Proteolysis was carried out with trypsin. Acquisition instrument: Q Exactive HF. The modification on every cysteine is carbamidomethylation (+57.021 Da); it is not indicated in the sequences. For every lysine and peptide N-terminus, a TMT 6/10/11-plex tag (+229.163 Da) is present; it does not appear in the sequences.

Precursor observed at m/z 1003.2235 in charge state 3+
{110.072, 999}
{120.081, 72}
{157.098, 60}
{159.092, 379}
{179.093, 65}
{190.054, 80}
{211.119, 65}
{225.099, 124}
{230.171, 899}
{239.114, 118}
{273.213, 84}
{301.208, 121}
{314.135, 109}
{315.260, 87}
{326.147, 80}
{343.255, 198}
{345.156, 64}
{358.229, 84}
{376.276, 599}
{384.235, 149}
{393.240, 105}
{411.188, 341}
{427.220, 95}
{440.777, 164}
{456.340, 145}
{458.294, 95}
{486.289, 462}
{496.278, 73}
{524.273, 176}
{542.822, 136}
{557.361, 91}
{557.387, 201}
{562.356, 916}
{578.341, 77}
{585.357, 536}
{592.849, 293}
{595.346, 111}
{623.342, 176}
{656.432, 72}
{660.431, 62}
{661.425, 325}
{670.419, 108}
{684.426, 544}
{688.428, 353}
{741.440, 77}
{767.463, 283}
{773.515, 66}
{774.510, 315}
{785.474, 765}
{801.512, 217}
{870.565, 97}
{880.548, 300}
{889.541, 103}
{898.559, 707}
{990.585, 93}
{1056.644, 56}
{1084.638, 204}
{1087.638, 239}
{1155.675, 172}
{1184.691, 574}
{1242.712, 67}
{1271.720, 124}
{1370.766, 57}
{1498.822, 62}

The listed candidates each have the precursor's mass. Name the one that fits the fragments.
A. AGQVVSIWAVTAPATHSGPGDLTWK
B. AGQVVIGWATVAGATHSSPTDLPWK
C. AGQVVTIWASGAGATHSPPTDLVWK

C (AGQVVTIWASGAGATHSPPTDLVWK).

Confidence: 99%
Ions assigned:
- 110.072: immonium H
- 159.092: immonium W
- 211.119: int(TH-28)
- 225.099: int(HS)
- 230.171: whole tag
- 239.114: int(TH)
- 273.213: a1
- 301.208: b1
- 314.135: int(PTD)
- 326.147: int(THS)
- 345.156: int(WAS)
- 358.229: b2
- 376.276: y1
- 411.188: int(PPTD)
- 427.220: int(PTDL)
- 458.294: a3
- 486.289: b3
- 524.273: int(PPTDL)
- 557.361: a4
- 562.356: y2
- 585.357: b4
- 592.849: y8(2+)
- 623.342: int(PPTDLV)
- 656.432: a5
- 661.425: y3
- 684.426: b5
- 767.463: b6-18
- 774.510: y4
- 785.474: b6
- 870.565: a7
- 880.548: b7-18
- 889.541: y5
- 898.559: b7
- 990.585: y6
- 1056.644: a8
- 1084.638: b8
- 1087.638: y7
- 1155.675: b9
- 1184.691: y8
- 1242.712: b10
- 1271.720: y9
- 1370.766: b12
- 1498.822: b14